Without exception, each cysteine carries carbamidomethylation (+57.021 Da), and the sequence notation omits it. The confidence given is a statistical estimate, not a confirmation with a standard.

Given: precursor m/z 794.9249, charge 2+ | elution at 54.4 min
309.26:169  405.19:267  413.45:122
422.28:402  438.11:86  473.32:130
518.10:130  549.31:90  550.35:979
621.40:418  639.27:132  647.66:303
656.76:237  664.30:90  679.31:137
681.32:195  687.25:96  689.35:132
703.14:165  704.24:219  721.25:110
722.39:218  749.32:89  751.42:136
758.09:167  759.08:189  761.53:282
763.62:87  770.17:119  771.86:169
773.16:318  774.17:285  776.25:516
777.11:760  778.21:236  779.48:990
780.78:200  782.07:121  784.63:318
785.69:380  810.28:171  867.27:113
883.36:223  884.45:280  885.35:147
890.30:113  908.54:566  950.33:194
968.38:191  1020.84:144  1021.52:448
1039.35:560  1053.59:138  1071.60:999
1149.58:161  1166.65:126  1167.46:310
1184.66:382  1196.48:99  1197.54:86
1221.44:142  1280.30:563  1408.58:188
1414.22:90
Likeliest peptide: IYQIYEGTAQIQR[Label:13C(6)] (confidence 99%)
Mods: a heavy SILAC label on R13
Calculated monoisotopic mass: 1587.8352 Da
Precursor error: +0.0 ppm
Bond coverage: 10 of 12
Order taken from the database: I1-Q3
Peak annotations: 309.26 -> y2, 422.28 -> y3, 550.35 -> y4, 621.40 -> y5, 722.39 -> y6, 779.48 -> y7, 908.54 -> y8, 1071.60 -> y9, 1184.66 -> y10, 405.19 -> b3, 681.32 -> b5, 810.28 -> b6, 968.38 -> b8, 1167.46 -> b10, 1408.58 -> b12, 1053.59 -> y9-H2O, 1166.65 -> y10-H2O, 664.30 -> b5-NH3, 1021.52 -> b9-H2O, 1149.58 -> b10-H2O, 785.69 -> p-H2O++

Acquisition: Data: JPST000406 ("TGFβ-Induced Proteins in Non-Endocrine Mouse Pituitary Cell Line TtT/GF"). Sampled organism(s): Mus musculus. Cleaved with trypsin. The instrument was LTQ Orbitrap. Fragments were measured at unit resolution, so match them within 0.5 m/z.